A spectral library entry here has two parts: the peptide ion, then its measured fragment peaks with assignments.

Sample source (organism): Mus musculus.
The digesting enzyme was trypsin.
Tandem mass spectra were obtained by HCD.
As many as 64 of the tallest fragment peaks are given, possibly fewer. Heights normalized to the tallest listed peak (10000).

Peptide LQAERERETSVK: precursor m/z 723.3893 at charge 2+
#1 m/z 1467.687 (148)
#2 m/z 1254.646 (207)
#3 m/z 1198.933 (139)
#4 m/z 1187.596 (617) <y10-NH3>
#5 m/z 1183.569 (217) <b10-NH3>
#6 m/z 1030.527 (143)
#7 m/z 1016.497 (203)
#8 m/z 965.529 (172)
#9 m/z 848.444 (157) <y7>
#10 m/z 841.454 (174)
#11 m/z 787.344 (132)
#12 m/z 744.406 (191)
#13 m/z 727.379 (321) <b6>
#14 m/z 719.403 (255) <y6>
#15 m/z 719.062 (125)
#16 m/z 714.876 (3196) <p-NH3++>
#17 m/z 714.383 (1266) <p-H2O++>
#18 m/z 705.870 (618)
#19 m/z 701.376 (548)
#20 m/z 693.372 (165)
#21 m/z 666.848 (209) <y11++>
#22 m/z 659.341 (10000)
#23 m/z 650.335 (260) <b11++>
#24 m/z 637.328 (546)
#25 m/z 636.339 (543)
#26 m/z 609.807 (896)
#27 m/z 602.824 (177) <y10++>
#28 m/z 601.325 (199)
#29 m/z 600.801 (660) <b10++>
#30 m/z 598.331 (221) <b5>
#31 m/z 594.303 (136) <y10-NH3++>
#32 m/z 591.796 (190) <b10-H2O++>
#33 m/z 586.804 (457)
#34 m/z 550.442 (134)
#35 m/z 543.290 (235)
#36 m/z 536.223 (128)
#37 m/z 515.765 (200)
#38 m/z 502.779 (952) <y8++>
#39 m/z 492.766 (197)
#40 m/z 486.721 (117)
#41 m/z 442.242 (217) <b7++>
#42 m/z 438.730 (170)
#43 m/z 434.261 (452) <y4>
#44 m/z 413.892 (117)
#45 m/z 392.491 (122)
#46 m/z 389.199 (147)
#47 m/z 339.990 (125)
#48 m/z 333.213 (199) <y3>
#49 m/z 322.679 (139)
#50 m/z 313.187 (243) <b3>
#51 m/z 248.916 (132)
#52 m/z 246.182 (278) <y2>
#53 m/z 242.150 (1935) <b2>
#54 m/z 225.123 (531) <b2-NH3>
#55 m/z 214.155 (202) <a2>
#56 m/z 175.101 (124)
#57 m/z 147.113 (1346) <y1>
#58 m/z 139.651 (137)
#59 m/z 131.118 (1461)
#60 m/z 130.087 (1246) <y1-NH3>
#61 m/z 129.103 (1434) <y1-H2O>
#62 m/z 116.513 (122)
#63 m/z 112.087 (127) <immonium R-NH3>
#64 m/z 102.055 (139) <immonium E>
Chance of being right: 99%

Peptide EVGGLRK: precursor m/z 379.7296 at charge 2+
#1 m/z 629.409 (424) <y6>
#2 m/z 612.342 (396) <b6>
#3 m/z 594.334 (150) <b6-H2O>
#4 m/z 530.341 (9678) <y5>
#5 m/z 513.314 (1140) <y5-NH3>
#6 m/z 512.330 (341)
#7 m/z 501.313 (226)
#8 m/z 473.319 (1166) <y4>
#9 m/z 456.291 (151) <y4-NH3>
#10 m/z 416.297 (740) <y3>
#11 m/z 402.246 (5811)
#12 m/z 399.271 (191) <y3-NH3>
#13 m/z 385.219 (221)
#14 m/z 384.235 (937) <internal GGLR>
#15 m/z 371.192 (224)
#16 m/z 370.724 (1719) <p-H2O++>
#17 m/z 369.176 (157)
#18 m/z 367.209 (171)
#19 m/z 361.719 (132)
#20 m/z 356.240 (164)
#21 m/z 345.224 (568)
#22 m/z 327.215 (130) <internal GLR>
#23 m/z 325.151 (246) <b4-H2O>
#24 m/z 315.208 (573) <y6++>
#25 m/z 303.214 (671) <y2>
#26 m/z 297.156 (135)
#27 m/z 288.203 (331)
#28 m/z 286.187 (702) <y2-NH3>
#29 m/z 285.203 (154) <y2-H2O>
#30 m/z 268.129 (390) <b3-H2O>
#31 m/z 265.674 (3770) <y5++>
#32 m/z 260.197 (171)
#33 m/z 258.108 (165)
#34 m/z 253.166 (280)
#35 m/z 240.134 (297)
#36 m/z 237.163 (1411) <y4++>
#37 m/z 234.145 (134)
#38 m/z 229.118 (301) <b2>
#39 m/z 228.134 (248) <internal GGL>
#40 m/z 211.108 (1572) <b2-H2O>
#41 m/z 208.653 (142)
#42 m/z 201.123 (6338) <a2>
#43 m/z 200.140 (128)
#44 m/z 199.180 (141)
#45 m/z 184.097 (130)
#46 m/z 183.113 (10000)
#47 m/z 175.119 (512)
#48 m/z 173.129 (148)
#49 m/z 171.113 (169) <internal GL>
#50 m/z 158.093 (135)
#51 m/z 157.109 (132)
#52 m/z 157.097 (129) <internal VG>
#53 m/z 156.102 (757)
#54 m/z 155.118 (479)
#55 m/z 147.113 (1111) <y1>
#56 m/z 143.118 (279) <internal GL-CO>
#57 m/z 138.091 (880)
#58 m/z 130.086 (1066) <y1-NH3>
#59 m/z 129.102 (1505) <y1-H2O>
#60 m/z 115.087 (403)
#61 m/z 115.051 (218) <internal GG>
#62 m/z 112.087 (219) <immonium R-NH3>
#63 m/z 110.072 (217)
#64 m/z 102.055 (828) <a1>
Chance of being right: 99%